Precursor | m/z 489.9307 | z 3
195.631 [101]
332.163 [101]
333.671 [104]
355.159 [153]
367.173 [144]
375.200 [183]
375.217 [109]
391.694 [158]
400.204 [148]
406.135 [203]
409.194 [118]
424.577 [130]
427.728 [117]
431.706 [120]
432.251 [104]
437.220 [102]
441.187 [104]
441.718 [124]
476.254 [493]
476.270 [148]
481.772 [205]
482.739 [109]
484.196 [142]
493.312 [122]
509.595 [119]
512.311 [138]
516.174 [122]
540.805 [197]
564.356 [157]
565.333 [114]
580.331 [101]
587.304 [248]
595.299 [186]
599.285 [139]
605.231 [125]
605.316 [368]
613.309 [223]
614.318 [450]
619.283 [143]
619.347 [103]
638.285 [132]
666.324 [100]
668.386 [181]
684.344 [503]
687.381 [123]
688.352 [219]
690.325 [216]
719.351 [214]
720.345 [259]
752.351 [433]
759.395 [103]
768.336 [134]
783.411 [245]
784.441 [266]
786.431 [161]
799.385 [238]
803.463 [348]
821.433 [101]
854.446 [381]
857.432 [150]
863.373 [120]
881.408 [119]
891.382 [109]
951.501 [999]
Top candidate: YQPKPAVAHTAER (near certain)
Modified residues: none; Calculated mass: 1466.7630 Da; Explained intensity: 32%; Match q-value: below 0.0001; Measured neutral mass: 1466.770 Da; Order not shown by the fragments: Y1-K4, A11-R13
What each peak is:
- y3, 375.200
- y4, 476.254
- y5, 613.309
- y6, 684.344
- y7, 783.411
- y8, 854.446
- y8^2, 427.728
- y9, 951.501
- b7, 784.441
- y5-18, 595.299
- y6-18, 666.324
- y6-18^2, 333.671
- internal-PKPAV, 493.312

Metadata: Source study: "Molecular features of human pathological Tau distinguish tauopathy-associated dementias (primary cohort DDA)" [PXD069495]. The sample is from Homo sapiens. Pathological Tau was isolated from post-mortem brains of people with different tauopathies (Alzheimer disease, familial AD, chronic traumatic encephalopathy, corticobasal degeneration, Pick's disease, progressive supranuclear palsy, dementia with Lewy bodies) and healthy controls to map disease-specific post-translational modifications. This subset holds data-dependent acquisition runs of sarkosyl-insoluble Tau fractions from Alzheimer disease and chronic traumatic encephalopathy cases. Conditions of this sample: material: cerebral cortex; clinical group: Alzheimer disease; extract: sarkosyl-insoluble fraction. Enzyme used for proteolysis: trypsin. The instrument used was timsTOF Pro.